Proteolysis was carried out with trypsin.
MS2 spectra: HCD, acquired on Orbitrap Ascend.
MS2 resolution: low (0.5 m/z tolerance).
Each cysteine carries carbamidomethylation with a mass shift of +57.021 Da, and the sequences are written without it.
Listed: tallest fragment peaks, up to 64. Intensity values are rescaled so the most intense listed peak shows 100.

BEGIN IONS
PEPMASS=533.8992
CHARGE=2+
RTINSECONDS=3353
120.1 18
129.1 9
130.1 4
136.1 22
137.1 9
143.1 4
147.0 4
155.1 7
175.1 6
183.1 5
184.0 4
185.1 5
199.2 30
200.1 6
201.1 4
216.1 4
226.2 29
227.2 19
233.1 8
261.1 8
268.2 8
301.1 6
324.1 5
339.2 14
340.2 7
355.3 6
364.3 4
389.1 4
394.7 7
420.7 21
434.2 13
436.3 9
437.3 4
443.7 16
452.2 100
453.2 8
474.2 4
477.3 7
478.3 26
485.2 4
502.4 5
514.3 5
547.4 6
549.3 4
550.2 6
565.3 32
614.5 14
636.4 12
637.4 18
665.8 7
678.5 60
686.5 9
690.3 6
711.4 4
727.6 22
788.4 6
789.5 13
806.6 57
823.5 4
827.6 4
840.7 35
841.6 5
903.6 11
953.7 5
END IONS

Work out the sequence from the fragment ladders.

Converting the precursor at m/z 533.8992 (2+) to neutral mass gives 1065.784 Da.

Take water plus a proton (19.018) as the start and read the y series from the C-terminus:
y 155.1: +136.1 = residues not identified by this step
y 268.2: +113.1 = L/I
y 478.3: +210.1 = a gap, perhaps L/I + P
y 614.5: +136.2 = residues not identified by this step
y 727.6: +113.1 = L/I
y 840.7: +113.1 = L/I
y 953.7: +113.0 = L/I
Subtracting the last y ion from MH+: 113.1 = L/I

b series, read from the N-terminus, starting from a proton (1.007):
b2 227.2: +226.2 = a gap, perhaps E + P, or L/I + L/I
b 686.5: +459.3 = residues not identified by this step
Last b ion to whole peptide (MH+, less water): 362.3 = residues not identified by this step

b 686.5 plus y 478.3 differs from the neutral mass plus two protons by 97.0 = P
b 686.5 plus y 268.2 differs from the neutral mass plus two protons by 113.1 = L/I

Partial sequence: LLLL[136.2 Da]PLL[136.1 Da]. Any L could be I.

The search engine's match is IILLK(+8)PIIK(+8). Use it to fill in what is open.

- K(+8): calculated 136.109, observed 136.2
- K(+8): calculated 136.109, observed 136.1
The whole peptide comes to 1065.786 Da, against 1065.784 measured.

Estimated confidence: firm, 99%
Fragment ions: 155.1 is y(1), 199.2 is a(2), 227.2 is b(2), 268.2 is y(2), 477.3 is y(8)²⁺, 478.3 is y(4), 614.5 is y(5), 686.5 is b(6), 727.6 is y(6), 823.5 is y(7)-NH3, 840.7 is y(7), 841.6 is y(7) isotope, 953.7 is y(8)